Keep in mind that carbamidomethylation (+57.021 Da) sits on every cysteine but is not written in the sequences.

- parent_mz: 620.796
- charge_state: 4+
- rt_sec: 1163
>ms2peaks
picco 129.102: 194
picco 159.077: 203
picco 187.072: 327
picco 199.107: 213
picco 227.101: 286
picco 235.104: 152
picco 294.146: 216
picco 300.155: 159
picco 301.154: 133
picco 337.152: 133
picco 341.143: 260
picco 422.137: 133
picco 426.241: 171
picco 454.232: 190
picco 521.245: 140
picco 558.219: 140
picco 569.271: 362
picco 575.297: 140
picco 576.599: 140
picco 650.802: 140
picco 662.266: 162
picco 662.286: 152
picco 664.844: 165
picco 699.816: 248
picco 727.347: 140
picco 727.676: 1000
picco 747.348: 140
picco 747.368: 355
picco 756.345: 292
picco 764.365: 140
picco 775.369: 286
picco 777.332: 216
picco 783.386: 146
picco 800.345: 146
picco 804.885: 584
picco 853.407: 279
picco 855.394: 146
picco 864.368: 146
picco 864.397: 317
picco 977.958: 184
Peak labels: 521.245 -> y(4), 764.365 -> y(6) +DK, 699.816 -> y(12)++, 756.345 -> y(13)++ +L, 804.885 -> y(14)++ +P, 853.407 -> y(15)++ +P, 569.271 -> y(15)+++, 727.676 -> y(19)+++, 187.072 -> b(2) +DA, 300.155 -> b(3) +I, 662.286 -> b(6) +PE(na)N, 775.369 -> b(7) +L, 129.102 -> y(1)-H2O, 747.348 -> y(6)-NH3, 855.394 -> b(8)-NH3, 159.077 -> a(2), 747.368 -> a(7)
Top candidate: DAIPENLPPLTADFAEDKDVCK, carrying a sodium ion in place of a proton (+21.982 Da) at an undetermined site
Probability: 40%
Measured neutral mass: 2479.155 Da

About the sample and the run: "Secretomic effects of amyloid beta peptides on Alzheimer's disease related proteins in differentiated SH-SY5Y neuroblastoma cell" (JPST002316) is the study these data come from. Sample species: Homo sapiens. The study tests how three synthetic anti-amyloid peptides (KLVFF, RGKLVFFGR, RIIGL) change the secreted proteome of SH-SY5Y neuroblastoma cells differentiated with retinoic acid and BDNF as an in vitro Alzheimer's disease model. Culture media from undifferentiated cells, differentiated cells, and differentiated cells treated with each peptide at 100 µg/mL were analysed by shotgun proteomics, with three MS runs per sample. Digestion: trypsin. For these spectra the fragmentation method was HCD.